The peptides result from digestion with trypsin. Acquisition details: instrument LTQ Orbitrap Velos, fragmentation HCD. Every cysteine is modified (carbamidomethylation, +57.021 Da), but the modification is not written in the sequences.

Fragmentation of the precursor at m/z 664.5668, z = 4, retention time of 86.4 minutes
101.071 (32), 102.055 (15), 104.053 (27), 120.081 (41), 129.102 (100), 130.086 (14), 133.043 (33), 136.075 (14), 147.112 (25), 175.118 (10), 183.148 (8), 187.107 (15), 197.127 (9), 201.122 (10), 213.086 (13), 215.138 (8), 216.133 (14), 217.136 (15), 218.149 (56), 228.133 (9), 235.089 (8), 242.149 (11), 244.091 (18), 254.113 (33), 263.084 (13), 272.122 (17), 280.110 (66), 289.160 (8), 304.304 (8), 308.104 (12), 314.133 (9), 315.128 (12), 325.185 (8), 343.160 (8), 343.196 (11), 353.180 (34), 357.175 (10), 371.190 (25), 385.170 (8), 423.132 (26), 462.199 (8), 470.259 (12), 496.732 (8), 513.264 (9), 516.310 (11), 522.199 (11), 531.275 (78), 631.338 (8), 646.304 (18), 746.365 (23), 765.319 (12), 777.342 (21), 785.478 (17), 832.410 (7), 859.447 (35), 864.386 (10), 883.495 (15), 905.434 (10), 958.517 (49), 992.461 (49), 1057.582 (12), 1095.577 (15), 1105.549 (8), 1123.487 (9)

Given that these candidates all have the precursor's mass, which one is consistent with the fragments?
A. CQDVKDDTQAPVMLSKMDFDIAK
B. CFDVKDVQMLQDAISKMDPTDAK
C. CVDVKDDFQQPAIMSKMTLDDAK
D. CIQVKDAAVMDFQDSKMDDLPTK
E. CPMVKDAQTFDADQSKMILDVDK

Answer: B
Matched b and y ions by option: 3 for A, 14 for B, 3 for C, 2 for D and 2 for E.

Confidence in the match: confident, 99%
Matched peaks: 101.071 = imm(Q) | 104.053 = imm(M) | 120.081 = imm(F) | 129.102 = y1-H2O | 130.086 = y1-NH3 | 133.043 = a1 | 147.112 = y1 | 201.122 = y2-NH3 | 213.086 = internal-DP | 216.133 = internal-SK | 218.149 = y2 | 228.133 = internal-VQ | 242.149 = internal-LQ | 244.091 = internal-QD | 280.110 = a2 | 308.104 = b2 | 314.133 = internal-DPT | 315.128 = internal-QDA | 343.160 = internal-DVQ | 343.196 = internal-DVK | 357.175 = internal-LQD | 385.170 = internal-PTDA | 423.132 = b3 | 462.199 = internal-SKMD | 496.732 = b8(2+) | 513.264 = y5-H2O | 522.199 = b4 | 531.275 = y5 | 646.304 = y6 | 765.319 = b6 | 777.342 = y7 | 864.386 = b7 | 905.434 = y8 | 1105.549 = y10 | 1123.487 = b9